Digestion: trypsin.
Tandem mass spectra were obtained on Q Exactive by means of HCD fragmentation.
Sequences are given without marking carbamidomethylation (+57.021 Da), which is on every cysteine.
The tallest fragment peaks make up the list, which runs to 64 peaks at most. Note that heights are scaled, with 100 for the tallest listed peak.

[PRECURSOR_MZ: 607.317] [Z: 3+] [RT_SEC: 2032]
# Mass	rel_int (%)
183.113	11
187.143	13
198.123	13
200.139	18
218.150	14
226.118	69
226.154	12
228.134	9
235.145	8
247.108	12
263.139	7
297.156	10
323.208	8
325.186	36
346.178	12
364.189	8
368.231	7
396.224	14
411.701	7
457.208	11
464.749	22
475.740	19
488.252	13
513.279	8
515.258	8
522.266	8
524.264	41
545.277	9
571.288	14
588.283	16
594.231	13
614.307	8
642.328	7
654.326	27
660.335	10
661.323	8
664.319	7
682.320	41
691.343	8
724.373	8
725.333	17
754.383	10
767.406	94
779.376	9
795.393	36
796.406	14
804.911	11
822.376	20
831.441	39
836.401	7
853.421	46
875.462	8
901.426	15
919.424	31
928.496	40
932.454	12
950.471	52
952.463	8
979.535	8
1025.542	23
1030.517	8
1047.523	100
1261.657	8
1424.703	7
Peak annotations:
  200.139 y(2)-H2O
  218.150 y(2)
  297.156 b(3)
  323.208 int PPK
  325.186 int PQV
  346.178 int VYT-H2O
  364.189 int VYT
  368.231 a(4)
  396.224 b(4)
  475.740 y(8)^2+
  488.252 int PQVY
  515.258 y(9)-H2O^2+
  524.264 y(9)^2+
  571.288 int PPPKE[Cation:Na]
  642.328 b(6)-H2O
  660.335 b(6)
  836.401 y(7)-NH3
  853.421 y(7)
  932.454 y(8)-H2O
  950.471 y(8)
  1047.523 y(9)
  1261.657 y(11)
Putative IDs:
  APQVYTIPPPKEQMAK, carrying a sodium ion in place of a proton (+21.982 Da) at an undetermined site, strong
Measured neutral mass: 1818.929 Da